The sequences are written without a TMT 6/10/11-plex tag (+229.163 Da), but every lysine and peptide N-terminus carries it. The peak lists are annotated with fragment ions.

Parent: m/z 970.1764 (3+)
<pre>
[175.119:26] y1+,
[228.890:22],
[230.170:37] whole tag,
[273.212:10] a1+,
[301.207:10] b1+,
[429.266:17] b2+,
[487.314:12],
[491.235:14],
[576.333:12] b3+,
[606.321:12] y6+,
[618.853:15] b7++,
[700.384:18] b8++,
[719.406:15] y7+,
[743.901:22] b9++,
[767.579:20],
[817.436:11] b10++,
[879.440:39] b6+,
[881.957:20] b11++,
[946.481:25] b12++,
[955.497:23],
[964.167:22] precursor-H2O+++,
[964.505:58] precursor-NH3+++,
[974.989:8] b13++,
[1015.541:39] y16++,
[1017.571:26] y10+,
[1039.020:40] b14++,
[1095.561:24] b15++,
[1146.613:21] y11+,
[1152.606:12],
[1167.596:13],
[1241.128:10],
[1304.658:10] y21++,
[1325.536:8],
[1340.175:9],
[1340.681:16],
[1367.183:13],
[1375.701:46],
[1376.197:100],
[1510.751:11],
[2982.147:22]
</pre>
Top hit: AQFSTDKYSFEEGQLLSTATAR [high]
Elemental formula: C123[13C]8H204N30[15N]2O42
Calculated mass: 2907.5020 Da
Precursor error: +1.8 ppm
Backbone bonds with an ion: 15 of 21
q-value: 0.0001
Order taken from the database: S4-D6, S17-A21

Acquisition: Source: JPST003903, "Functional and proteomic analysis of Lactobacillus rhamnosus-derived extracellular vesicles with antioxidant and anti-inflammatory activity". Source species: Lacticaseibacillus rhamnosus. Recorded for this sample: strain: BS-Pro-8 (KCTC 15876BP); material: bacterial vesicles (extracellular vesicles and cell-derived vesicles, pooled); method: TMT 6-plex, nano-LC C18, Orbitrap Exploris 480; tmt channels: extracellular vesicles and cell-derived vesicles. Proteins were cut into peptides with trypsin. The method of fragmentation was HCD.